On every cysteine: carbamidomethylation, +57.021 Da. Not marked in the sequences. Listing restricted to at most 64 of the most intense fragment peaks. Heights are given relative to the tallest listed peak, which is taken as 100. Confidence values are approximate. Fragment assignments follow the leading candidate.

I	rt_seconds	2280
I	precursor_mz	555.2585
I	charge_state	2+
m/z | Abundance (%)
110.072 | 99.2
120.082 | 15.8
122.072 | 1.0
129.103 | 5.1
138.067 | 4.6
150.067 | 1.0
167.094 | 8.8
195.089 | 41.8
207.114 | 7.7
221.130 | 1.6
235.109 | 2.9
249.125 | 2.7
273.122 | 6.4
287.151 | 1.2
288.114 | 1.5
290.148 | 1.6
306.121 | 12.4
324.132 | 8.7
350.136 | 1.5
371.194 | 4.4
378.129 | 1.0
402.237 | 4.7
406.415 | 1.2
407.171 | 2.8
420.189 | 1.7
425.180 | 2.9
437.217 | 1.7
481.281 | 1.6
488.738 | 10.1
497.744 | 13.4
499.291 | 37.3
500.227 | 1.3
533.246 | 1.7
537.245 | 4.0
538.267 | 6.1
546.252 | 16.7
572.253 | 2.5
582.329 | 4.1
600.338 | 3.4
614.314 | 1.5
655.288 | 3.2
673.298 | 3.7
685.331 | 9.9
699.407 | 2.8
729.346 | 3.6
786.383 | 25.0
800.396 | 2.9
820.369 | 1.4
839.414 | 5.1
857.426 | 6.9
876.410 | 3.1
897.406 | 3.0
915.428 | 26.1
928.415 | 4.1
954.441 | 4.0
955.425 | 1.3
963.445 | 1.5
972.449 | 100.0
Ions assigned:
ion	m/z
y2	290.148
y3	437.217
y4	538.267
y5	685.331
y6	786.383
y7	915.428
y8	972.449
b2	195.089
b3	324.132
b4	425.180
b5	572.253
b6	673.298
b7	820.369
b8++	488.738
y2-NH3	273.122
y3-NH3	420.189
y7-H2O	897.406
y8-H2O	954.441
y8-NH3	955.425
b3-H2O	306.121
b4-H2O	407.171
b6-H2O	655.288
a2	167.094
parent-H2O++	546.252
TF-CO internal	221.130
TF internal	249.125
imm. H	110.072
imm. F	120.082
Possible identities:
* HGETFTFRD	0.99
Formula: C49H68N14O16 | Mass error: +7.8 ppm | Protein: Breast cancer anti-estrogen resistance protein 3 (BCAR3, O75815) | Stretches of unproven order: none

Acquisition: Origin (species): Homo sapiens. Tandem mass spectra were obtained by HCD.